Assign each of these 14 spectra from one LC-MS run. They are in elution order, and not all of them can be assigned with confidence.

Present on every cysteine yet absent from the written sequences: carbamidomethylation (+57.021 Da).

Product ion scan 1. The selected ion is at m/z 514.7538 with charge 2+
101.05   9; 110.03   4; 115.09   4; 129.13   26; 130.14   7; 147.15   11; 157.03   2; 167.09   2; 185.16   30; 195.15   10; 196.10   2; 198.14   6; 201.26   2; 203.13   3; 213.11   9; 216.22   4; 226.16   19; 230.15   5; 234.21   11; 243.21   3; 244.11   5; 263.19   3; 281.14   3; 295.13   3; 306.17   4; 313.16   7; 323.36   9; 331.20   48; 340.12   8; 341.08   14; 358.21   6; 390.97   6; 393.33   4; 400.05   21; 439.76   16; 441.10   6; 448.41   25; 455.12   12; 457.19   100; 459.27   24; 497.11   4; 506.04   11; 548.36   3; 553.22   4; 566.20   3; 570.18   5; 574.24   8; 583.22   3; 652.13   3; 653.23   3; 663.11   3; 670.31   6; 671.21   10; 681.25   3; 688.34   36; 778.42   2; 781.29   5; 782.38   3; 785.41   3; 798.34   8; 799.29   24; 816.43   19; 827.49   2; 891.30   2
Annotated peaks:
  147.15 y1
  688.34 y6
  785.41 y7
  244.11 b2
  341.08 b3
  583.22 b5
  129.13 y1-H2O
  243.21 y2-NH3
  358.21 y3-NH3
  670.31 y6-H2O
  226.16 b2-H2O
  566.20 b5-NH3
  101.05 a1
  216.22 a2
  313.16 a3
  506.04 precursor-H2O^2
Peptide matches:
  QDPQNADLK (confidence 95%)
Modifications: none; Bond coverage: 4 of 8; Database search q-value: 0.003; Residues the ladder does not order: Q1-D2, Q4-N5, A6-L8

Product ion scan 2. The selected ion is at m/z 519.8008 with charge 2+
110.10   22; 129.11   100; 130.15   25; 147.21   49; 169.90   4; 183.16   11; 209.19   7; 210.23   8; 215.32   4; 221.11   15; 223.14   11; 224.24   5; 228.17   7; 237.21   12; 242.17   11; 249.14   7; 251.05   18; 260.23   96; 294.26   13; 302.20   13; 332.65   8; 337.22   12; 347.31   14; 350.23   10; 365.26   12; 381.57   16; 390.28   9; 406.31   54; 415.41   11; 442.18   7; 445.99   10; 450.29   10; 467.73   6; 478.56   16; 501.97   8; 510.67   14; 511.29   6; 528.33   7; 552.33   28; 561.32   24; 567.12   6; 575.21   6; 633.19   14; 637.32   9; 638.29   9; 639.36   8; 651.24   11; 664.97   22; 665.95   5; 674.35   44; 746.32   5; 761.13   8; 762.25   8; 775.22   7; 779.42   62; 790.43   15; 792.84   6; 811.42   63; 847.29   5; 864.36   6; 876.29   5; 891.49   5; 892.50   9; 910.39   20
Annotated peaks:
  147.21 y1
  260.23 y2
  561.32 y5
  674.35 y6
  811.42 y7
  406.31 y7^2
  910.39 y8
  228.17 b2
  365.26 b3
  779.42 b7
  892.50 b8
  129.11 y1-H2O
  242.17 y2-H2O
  210.23 b2-H2O
  347.31 b3-H2O
  337.22 a3
  110.10 H immonium
Peptide matches:
  KVHLGEDLK (confidence 99%)
Modifications: none; Bond coverage: 6 of 8; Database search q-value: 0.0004; Residues the ladder does not order: G5-D7

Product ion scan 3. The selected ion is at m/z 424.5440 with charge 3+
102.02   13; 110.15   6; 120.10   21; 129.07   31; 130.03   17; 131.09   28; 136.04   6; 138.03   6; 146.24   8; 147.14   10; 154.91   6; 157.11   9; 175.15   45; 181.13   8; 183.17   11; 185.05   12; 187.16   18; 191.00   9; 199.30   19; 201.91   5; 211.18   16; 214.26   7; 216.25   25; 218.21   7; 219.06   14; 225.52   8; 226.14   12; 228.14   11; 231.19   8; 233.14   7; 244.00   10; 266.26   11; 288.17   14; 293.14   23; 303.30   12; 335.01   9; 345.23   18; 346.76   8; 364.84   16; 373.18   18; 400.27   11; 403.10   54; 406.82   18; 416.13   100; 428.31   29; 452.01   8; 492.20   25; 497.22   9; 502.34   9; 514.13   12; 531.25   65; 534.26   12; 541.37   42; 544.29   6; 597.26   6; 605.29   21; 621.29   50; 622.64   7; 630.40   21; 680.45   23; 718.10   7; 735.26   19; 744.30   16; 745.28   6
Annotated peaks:
  175.15 y1
  201.91 y4^2
  416.13 b4
  400.27 b9^2
  364.84 y8^2 or b8^2
Peptide matches:
  CAPSAGSPAAAVGR (confidence 30%)
  AQESEPVEGGLR (confidence 25%)

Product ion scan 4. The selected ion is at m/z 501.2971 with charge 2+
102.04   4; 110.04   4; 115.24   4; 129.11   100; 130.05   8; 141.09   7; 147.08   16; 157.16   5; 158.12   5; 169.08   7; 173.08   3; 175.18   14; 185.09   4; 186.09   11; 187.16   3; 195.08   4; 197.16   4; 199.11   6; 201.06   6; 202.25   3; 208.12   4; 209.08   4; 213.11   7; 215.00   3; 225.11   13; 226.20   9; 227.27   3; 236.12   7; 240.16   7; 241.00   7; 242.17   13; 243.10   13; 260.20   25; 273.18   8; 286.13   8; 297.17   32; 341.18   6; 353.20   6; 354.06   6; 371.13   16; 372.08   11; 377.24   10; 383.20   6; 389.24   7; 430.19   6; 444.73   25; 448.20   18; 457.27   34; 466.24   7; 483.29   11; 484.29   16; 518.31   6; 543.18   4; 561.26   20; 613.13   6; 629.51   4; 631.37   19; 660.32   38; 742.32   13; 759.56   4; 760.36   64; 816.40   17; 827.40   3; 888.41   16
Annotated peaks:
  147.08 y1
  260.20 y2
  389.24 y3
  518.31 y4
  631.37 y5
  760.36 y6
  888.41 y7
  444.73 y7^2
  242.17 b2
  371.13 b3
  484.29 b4
  742.32 b6
  129.11 y1-H2O
  225.11 b2-NH3
  353.20 b3-H2O
  466.24 b4-H2O
Peptide matches:
  LKELEELK (confidence 99%)
Modifications: none; Bond coverage: 7 of 7; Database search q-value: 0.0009; Residues the ladder does not order: none

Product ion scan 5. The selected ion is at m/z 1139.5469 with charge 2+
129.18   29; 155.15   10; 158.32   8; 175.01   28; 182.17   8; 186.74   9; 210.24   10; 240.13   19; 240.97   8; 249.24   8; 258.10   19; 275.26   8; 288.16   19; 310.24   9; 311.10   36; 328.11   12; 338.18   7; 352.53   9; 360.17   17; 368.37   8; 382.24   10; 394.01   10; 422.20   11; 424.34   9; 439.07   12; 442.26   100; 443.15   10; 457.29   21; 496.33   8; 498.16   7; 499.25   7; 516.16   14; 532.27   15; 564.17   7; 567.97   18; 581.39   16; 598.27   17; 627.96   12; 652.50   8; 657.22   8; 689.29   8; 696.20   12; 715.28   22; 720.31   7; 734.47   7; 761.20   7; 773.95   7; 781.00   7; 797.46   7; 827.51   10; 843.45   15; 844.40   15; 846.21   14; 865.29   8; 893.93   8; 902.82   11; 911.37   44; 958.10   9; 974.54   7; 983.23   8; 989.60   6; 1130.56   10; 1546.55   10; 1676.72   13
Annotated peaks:
  175.01 y1
  288.16 y2
  442.26 y4
  598.27 y5
  1546.55 y13
  773.95 y13^2
  911.37 y15^2
  328.11 b3
  457.29 b4
  581.39 y5-NH3
  797.46 y7-NH3
  1676.72 y14-NH3
  182.17 b2-H2O
  310.24 b3-H2O
  311.10 b3-NH3
  439.07 b4-H2O
  715.28 b6-NH3
  843.45 b7-H2O
  844.40 b7-NH3
  1130.56 precursor-H2O^2
  443.15 y4 isotope
Peptide matches:
  QAQEKFELSENCSERPGLR (confidence 99%)
Modifications: only the fixed ones; Bond coverage: 7 of 18; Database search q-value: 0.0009; Residues the ladder does not order: Q1-Q3, K5-F6, E7-E14, P16-G17

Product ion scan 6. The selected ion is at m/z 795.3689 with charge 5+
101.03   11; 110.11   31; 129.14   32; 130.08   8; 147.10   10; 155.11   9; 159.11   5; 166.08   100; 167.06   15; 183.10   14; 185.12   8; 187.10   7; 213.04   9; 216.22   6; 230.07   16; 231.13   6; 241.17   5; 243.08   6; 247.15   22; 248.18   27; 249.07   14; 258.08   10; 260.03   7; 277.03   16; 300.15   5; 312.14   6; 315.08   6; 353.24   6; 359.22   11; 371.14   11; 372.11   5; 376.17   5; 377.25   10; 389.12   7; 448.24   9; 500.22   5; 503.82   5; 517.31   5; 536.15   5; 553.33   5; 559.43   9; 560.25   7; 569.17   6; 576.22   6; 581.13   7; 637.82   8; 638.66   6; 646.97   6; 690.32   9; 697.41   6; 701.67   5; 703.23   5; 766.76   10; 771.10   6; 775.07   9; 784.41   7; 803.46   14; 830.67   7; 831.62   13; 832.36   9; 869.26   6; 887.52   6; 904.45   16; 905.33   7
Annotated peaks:
  147.10 y1
  248.18 y2
  377.25 y3
  448.24 y4
  576.22 y5
  690.32 y6
  803.46 y7
  904.45 y8
  517.31 y9^2
  637.82 y11^2
  247.15 b2
  376.17 b3
  129.14 y1-H2O
  359.22 y3-H2O
  832.36 b8-H2O
  110.11 H immonium
  905.33 y8 isotope
Peptide matches:
  VM[Oxidation]ETSAQSSGDHQEQHVSVQEMQELKETLNQAETK (confidence 85%)
Modifications: oxidation on M2; Bond coverage: 12 of 34; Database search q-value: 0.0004; Residues the ladder does not order: V1-M2, T4-E24, L25-K26

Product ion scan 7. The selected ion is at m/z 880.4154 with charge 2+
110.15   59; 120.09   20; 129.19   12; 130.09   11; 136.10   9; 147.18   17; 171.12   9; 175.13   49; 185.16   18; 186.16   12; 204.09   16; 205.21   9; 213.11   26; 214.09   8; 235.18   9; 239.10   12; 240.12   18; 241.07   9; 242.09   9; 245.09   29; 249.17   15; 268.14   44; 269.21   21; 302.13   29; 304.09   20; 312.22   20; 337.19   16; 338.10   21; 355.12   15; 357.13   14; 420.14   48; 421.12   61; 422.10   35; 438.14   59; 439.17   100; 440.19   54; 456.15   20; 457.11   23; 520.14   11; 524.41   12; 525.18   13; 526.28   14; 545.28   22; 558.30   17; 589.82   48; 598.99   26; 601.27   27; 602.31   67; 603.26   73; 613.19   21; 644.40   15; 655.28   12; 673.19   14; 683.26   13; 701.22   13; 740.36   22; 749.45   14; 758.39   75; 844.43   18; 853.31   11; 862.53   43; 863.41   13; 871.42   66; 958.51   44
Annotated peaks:
  175.13 y1
  304.09 y2
  545.28 y4
  644.40 y5
  758.39 y6
  958.51 y8
  598.99 y10^2
  245.09 b2
  701.22 b6
  740.36 y6-H2O
  683.26 b6-H2O
  421.12 a4
  673.19 a6
  110.15 H immonium
  120.09 F immonium
Peptide matches:
  EDFGDHTSLNVQLER (confidence 99%)
Modifications: none; Bond coverage: 9 of 14; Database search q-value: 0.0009; Residues the ladder does not order: E1-D2, F3-D5, S8-L9, Q12-L13

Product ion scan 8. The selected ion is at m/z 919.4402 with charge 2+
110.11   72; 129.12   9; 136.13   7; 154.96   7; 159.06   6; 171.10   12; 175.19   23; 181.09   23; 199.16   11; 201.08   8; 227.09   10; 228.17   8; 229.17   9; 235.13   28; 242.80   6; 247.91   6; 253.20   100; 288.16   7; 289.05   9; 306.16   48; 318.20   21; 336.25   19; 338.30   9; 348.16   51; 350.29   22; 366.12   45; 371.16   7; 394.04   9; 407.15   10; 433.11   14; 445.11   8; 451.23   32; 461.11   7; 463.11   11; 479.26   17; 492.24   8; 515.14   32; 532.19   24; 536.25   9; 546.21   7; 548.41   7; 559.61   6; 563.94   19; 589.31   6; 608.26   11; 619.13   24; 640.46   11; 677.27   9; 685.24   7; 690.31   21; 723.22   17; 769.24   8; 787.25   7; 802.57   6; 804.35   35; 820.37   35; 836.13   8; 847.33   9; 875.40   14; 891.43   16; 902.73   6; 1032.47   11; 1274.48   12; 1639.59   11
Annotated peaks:
  175.19 y1
  306.16 y2
  532.19 y4
  619.13 y5
  690.31 y6
  804.35 y7
  1032.47 y9
  1274.48 y11
  1639.59 y14
  820.37 y14^2
  199.16 b2
  336.25 b3
  451.23 b4
  677.27 b6
  461.11 b8^2
  288.16 y2-H2O
  289.05 y2-NH3
  515.14 y4-NH3
  787.25 y7-NH3
  685.24 y12-H2O^2
  181.09 b2-H2O
  318.20 b3-H2O
  433.11 b4-H2O
  546.21 b5-H2O
  171.10 a2
  536.25 a5
  110.11 H immonium
Peptide matches:
  TPHDILEDINASPEMR (confidence 99%)
Modifications: none; Bond coverage: 13 of 15; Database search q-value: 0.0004; Residues the ladder does not order: T1-P2, P13-E14

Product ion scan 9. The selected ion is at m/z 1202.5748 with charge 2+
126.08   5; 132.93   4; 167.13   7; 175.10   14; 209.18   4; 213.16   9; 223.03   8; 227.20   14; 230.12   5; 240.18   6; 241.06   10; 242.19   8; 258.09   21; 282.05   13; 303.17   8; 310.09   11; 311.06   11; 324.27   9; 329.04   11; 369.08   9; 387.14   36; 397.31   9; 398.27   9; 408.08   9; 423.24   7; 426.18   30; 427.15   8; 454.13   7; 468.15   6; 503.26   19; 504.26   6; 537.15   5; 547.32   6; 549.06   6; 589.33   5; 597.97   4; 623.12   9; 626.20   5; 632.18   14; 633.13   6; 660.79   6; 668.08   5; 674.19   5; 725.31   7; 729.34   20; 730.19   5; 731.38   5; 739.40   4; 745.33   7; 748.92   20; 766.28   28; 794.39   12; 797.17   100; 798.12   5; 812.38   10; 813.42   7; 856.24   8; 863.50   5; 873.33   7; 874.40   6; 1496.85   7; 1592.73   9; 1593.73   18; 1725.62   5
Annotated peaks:
  175.10 y1
  303.17 y2
  503.26 y4
  632.18 y5
  745.33 y6
  873.33 y7
  1592.73 y14
  797.17 y14^2
  258.09 b2
  387.14 b3
  725.31 b7
  812.38 b8
  739.40 y13-H2O^2
  240.18 b2-H2O
  241.06 b2-NH3
  369.08 b3-H2O
  794.39 b8-H2O
  132.93 a1
  230.12 a2
  504.26 y4 isotope
  633.13 y5 isotope
Peptide matches:
  CPEPPSGSPPEGPEIQLEVTQR (confidence 99%)
Modifications: only the fixed ones; Bond coverage: 10 of 21; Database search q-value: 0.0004; Residues the ladder does not order: C1-P2, P4-G7, P9-I15, V19-T20

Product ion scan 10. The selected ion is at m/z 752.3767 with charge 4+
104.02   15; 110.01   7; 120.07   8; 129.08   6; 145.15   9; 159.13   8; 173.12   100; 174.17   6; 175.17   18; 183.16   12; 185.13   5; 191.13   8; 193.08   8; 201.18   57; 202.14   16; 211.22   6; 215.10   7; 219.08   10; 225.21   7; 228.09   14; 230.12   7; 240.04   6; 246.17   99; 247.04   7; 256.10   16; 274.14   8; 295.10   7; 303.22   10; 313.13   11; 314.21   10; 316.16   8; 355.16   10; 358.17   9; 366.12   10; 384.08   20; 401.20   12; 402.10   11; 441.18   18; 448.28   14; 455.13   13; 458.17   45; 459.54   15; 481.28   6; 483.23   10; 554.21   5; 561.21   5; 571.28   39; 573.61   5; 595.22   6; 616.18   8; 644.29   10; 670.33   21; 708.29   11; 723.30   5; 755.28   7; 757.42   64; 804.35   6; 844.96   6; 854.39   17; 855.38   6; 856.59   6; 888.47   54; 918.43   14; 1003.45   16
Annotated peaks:
  175.17 y1
  303.22 y2
  561.21 y4
  708.29 y5
  918.43 y7
  844.96 y15^2
  888.47 y16^2
  201.18 b2
  183.16 b2-H2O
  401.20 b4-H2O
  173.12 a2
  104.02 M immonium
  110.01 H immonium
Peptide matches:
  SLMSISNAGSGLLSHSSTLTGSPIM[Oxidation]EEKR (confidence 90%)
Modifications: oxidation on M25; Bond coverage: 8 of 28; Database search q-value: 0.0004; Residues the ladder does not order: S1-L2, M3-L13, H15-S22, P23-I24

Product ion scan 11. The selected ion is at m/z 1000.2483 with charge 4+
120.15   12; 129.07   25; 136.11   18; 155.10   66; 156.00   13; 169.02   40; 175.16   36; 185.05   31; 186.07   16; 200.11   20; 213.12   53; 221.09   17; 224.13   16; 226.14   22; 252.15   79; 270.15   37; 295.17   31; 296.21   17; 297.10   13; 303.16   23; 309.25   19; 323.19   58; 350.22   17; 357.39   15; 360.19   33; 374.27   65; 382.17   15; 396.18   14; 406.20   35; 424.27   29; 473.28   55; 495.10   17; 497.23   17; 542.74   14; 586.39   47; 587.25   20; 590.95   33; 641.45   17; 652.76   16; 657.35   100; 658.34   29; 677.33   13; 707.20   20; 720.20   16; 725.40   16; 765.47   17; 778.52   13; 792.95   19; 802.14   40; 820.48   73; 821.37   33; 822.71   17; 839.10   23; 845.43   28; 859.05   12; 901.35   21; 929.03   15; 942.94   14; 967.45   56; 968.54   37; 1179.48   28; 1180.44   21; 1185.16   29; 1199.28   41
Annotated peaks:
  175.16 y1
  303.16 y2
  374.27 y3
  473.28 y4
  586.39 y5
  657.35 y6
  820.48 y7
  802.14 y15^2
  129.07 b2
  200.11 b3
  839.10 b16^2
  967.45 y8 or b18^2
  1179.48 b12-H2O or y10
  120.15 F immonium
  136.11 Y immonium
  587.25 y5 isotope
  658.34 y6 isotope
  821.37 y7 isotope
Peptide matches:
  GAAPSESPRPCSLPIRPCYGLEPGPATPDFYALVAQR (confidence 90%)
Modifications: only the fixed ones; Bond coverage: 11 of 36; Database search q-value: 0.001; Residues the ladder does not order: G1-A2, P4-R16, P17-E22, P23-F30

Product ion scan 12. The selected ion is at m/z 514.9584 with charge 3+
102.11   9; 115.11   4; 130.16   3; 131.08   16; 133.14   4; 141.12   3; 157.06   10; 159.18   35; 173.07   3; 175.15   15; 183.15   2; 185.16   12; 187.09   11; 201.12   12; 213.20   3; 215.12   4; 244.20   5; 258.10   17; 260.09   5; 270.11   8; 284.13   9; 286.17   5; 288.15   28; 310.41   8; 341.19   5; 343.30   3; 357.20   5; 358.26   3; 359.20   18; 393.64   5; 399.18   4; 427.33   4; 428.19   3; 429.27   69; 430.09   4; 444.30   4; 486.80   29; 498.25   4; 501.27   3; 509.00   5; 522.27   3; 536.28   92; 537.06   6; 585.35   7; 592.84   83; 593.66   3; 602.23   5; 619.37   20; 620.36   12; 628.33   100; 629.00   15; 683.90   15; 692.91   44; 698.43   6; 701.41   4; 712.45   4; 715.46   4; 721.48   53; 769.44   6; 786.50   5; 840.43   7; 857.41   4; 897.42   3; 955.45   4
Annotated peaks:
  175.15 y1
  288.15 y2
  444.30 y3
  501.27 y4
  486.80 y8^2
  536.28 y9^2
  629.00 y11^2
  173.07 b2
  286.17 b3
  343.30 b4
  628.33 b12^2
  157.06 y1-H2O
  258.10 a3
Peptide matches:
  GDLGQVERSVGRLR picked at isotope +1 (confidence 90%)
Modifications: none; Bond coverage: 9 of 13; Residues the ladder does not order: G1-D2, E7-V10

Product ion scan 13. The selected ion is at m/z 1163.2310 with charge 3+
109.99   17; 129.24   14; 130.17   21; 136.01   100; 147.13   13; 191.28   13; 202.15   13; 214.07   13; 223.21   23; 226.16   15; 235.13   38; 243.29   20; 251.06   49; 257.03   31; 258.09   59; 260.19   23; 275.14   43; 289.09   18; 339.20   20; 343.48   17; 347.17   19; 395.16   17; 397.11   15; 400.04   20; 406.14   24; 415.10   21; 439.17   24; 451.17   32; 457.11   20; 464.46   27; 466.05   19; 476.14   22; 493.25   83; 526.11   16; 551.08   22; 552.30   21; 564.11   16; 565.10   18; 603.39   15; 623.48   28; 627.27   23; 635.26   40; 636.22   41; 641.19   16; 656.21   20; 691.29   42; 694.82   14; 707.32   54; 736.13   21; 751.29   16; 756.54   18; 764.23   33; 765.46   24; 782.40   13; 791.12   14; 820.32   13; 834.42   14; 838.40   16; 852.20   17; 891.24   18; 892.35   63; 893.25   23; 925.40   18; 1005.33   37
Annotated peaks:
  147.13 y1
  275.14 y2
  406.14 y3
  493.25 y4
  707.32 y6
  820.32 y7
  251.06 b2
  451.17 b4
  226.16 b4^2
  635.26 b6
  764.23 b7
  892.35 b8
  257.03 y2-H2O
  258.09 y2-NH3
  476.14 y4-NH3
  1005.33 y9 or b9
  109.99 H immonium
  136.01 Y immonium
  893.25 b8 isotope
Peptide matches:
  HLAEALEQLNSGYYVSGSSSGFQGGQITLSMQK (confidence 90%)
Modifications: none; Bond coverage: 11 of 32; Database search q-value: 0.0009; Residues the ladder does not order: H1-L2, A3-E4, A5-L6, L9-Q26, T28-L29

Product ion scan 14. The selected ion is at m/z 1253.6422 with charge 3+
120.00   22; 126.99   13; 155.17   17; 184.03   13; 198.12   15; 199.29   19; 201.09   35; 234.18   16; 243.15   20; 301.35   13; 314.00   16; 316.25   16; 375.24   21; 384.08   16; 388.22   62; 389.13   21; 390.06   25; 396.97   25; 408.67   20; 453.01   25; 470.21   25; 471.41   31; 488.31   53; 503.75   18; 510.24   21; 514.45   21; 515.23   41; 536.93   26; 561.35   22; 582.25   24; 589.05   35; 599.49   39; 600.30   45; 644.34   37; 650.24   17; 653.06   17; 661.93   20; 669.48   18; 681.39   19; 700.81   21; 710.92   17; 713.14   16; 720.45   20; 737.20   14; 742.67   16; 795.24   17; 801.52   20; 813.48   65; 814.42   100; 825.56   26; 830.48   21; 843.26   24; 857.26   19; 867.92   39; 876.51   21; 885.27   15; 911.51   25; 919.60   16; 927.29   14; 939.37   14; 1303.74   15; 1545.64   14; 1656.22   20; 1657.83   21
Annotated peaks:
  388.22 y4
  813.48 y8
  1657.83 y15
  1303.74 y24^2
  471.41 b4
  599.49 b5
  470.21 b8^2 or y5-NH3
  120.00 F immonium
  389.13 y4 isotope
Peptide matches:
  RLNSKPQDLTDAYGPPSNFLEIDIFNPQTVGVGR (confidence 90%)
Modifications: none; Bond coverage: 6 of 33; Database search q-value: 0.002; Residues the ladder does not order: R1-S4, P6-T10, D11-F19, L20-N26, P27-V30, G31-R34

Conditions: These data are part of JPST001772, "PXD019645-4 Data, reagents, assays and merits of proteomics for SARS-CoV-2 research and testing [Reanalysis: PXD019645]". Proteolysis was carried out with trypsin. Acquired on Orbitrap Fusion Lumos. Fragments were measured at unit resolution, so match them within 0.5 m/z.